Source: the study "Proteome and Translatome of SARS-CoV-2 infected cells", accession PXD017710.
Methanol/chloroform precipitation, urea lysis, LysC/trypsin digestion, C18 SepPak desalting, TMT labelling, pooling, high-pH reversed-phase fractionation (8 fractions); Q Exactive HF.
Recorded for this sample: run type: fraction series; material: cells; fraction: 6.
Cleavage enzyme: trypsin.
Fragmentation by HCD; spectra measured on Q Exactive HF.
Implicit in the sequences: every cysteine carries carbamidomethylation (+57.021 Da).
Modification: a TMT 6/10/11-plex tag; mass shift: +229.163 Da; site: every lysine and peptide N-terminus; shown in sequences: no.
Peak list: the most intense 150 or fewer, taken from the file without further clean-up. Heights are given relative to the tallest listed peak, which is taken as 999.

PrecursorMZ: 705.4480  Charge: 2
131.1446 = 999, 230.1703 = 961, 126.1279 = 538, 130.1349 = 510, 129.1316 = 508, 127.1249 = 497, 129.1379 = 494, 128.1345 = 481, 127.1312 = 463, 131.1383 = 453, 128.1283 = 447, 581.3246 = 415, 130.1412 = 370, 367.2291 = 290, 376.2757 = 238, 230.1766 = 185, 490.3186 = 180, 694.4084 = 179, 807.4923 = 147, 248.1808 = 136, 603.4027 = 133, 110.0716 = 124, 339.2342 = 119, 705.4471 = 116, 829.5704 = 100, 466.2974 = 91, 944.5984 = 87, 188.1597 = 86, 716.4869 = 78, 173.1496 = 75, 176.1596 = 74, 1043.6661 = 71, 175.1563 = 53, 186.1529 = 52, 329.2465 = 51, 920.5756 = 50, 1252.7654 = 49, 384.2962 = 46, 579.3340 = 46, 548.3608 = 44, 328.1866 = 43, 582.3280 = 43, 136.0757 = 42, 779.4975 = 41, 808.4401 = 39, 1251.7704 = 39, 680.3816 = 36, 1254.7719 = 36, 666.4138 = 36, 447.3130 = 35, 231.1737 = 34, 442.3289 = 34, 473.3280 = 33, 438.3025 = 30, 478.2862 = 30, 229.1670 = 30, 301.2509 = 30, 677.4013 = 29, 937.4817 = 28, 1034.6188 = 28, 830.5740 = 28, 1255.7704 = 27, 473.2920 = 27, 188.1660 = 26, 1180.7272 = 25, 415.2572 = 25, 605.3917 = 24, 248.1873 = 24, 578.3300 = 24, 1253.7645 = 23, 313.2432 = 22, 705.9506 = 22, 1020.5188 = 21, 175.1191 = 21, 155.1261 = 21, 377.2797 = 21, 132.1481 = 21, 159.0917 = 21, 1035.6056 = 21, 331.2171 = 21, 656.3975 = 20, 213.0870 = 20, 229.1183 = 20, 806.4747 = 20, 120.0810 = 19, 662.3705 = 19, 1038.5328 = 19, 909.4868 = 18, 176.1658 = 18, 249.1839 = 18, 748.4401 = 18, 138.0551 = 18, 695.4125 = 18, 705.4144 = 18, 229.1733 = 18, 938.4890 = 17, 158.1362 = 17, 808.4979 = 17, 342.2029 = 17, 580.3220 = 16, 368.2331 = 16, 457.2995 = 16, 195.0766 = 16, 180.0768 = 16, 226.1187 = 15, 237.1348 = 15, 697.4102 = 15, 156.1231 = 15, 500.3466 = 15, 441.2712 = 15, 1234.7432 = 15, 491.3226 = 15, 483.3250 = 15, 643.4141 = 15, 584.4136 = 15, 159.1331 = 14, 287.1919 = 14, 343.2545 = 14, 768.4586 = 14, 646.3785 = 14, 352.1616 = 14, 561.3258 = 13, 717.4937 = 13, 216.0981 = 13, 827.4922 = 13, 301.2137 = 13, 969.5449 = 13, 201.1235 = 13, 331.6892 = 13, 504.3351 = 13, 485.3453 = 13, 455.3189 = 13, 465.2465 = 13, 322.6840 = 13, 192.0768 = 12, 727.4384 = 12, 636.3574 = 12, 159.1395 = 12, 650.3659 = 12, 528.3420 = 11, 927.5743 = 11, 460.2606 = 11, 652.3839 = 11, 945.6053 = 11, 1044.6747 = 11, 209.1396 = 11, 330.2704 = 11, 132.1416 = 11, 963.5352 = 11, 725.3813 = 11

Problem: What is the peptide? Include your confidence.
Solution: HVDLLINK
Estimated confidence: 0.99

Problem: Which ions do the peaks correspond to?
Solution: 131.1446 = reporter ion | 230.1703 = whole tag | 126.1279 = reporter ion | 130.1349 = reporter ion | 129.1316 = reporter ion | 127.1249 = reporter ion | 129.1379 = reporter ion | 128.1345 = reporter ion | 127.1312 = reporter ion | 131.1383 = reporter ion | 128.1283 = reporter ion | 581.3246 = b(3) | 130.1412 = reporter ion | 367.2291 = b(1) | 376.2757 = y(1) | 490.3186 = y(2) | 694.4084 = b(4) | 807.4923 = b(5) | 603.4027 = y(3) | 110.0716 = immonium H | 339.2342 = a(1) | 705.4471 = parent^2 | 829.5704 = y(5) | 466.2974 = b(2) | 944.5984 = y(6) | 716.4869 = y(4) | 1043.6661 = y(7) | 920.5756 = b(6) | 328.1866 = internal-VDL | 582.3280 = b(3) isotope | 779.4975 = a(5) | 666.4138 = a(4) | 231.1737 = whole tag isotope | 438.3025 = a(2) | 1034.6188 = b(7) | 830.5740 = y(5) isotope | 473.2920 = y(2)-NH3 | 705.9506 = parent^2 isotope | 377.2797 = y(1) isotope | 132.1481 = reporter ion isotope | 229.1183 = internal-DL | 695.4125 = b(4) isotope | 808.4979 = b(5) isotope | 342.2029 = internal-DLL | 368.2331 = b(1) isotope | 441.2712 = internal-VDLL | 491.3226 = y(2) isotope | 717.4937 = y(4) isotope | 201.1235 = internal-DL-CO | 927.5743 = y(6)-NH3 | 945.6053 = y(6) isotope | 1044.6747 = y(7) isotope | 132.1416 = reporter ion isotope

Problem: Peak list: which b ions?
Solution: b1, b2, b3, b4, b5, b6 and b7.

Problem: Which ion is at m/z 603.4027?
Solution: The peak at m/z 603.4027 belongs to y(3), i.e. the last 3 residues (INK), charge 1+.